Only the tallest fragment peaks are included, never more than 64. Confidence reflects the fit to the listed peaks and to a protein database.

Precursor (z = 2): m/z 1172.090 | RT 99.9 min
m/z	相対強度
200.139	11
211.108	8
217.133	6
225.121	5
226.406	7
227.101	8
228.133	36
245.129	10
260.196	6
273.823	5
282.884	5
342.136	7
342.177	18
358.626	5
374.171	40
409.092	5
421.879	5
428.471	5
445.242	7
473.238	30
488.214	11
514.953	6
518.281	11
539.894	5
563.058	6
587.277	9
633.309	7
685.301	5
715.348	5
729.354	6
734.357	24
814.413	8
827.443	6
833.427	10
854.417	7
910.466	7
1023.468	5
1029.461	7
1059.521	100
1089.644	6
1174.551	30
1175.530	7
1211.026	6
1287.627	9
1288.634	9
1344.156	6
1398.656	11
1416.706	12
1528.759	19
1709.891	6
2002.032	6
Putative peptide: NLNPFEVLQIDPEVTDEEIK as its M+1 isotope
Confidence in the match: 90%
Competing matches: n/a
Mods: none | Elemental formula: C104H164N24O37 | Calculated monoisotopic mass: 2341.1689 Da | Intensity explained: 74% | Precursor neutral mass: 2342.165 Da (M+1 peak) | Residues whose order the peaks leave open: N1-L2, P4-E6, L8-Q9, P12-E13, I19-K20
Peak annotations: a(2) at 200.14; b(2)-NH3 at 211.11; int PF-CO at 217.13; int PE at 227.10; b(2) at 228.13; int PF at 245.13; y(2) at 260.20; b(3) at 342.18; int PFE at 374.17; int PFEV at 473.24; int NPFE at 488.21; y(4) at 518.28; y(5) at 633.31; b(6) at 715.35; y(6) at 734.36; b(7) at 814.41; y(7) at 833.43; b(8)-NH3 at 910.47; y(9) at 1059.52; y(10) at 1174.55; y(11) at 1287.63; y(11) 13C at 1288.63; y(12)-NH3 at 1398.66; y(13) at 1528.76; b(15) at 1709.89

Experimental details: Organism: Homo sapiens. Sample details: clinical group: rheumatoid arthritis; material: CD14+ monocytes; treatment: tocilizumab; time: 4 months; method: LC-MS/MS Q Exactive. The fragmentation method was HCD.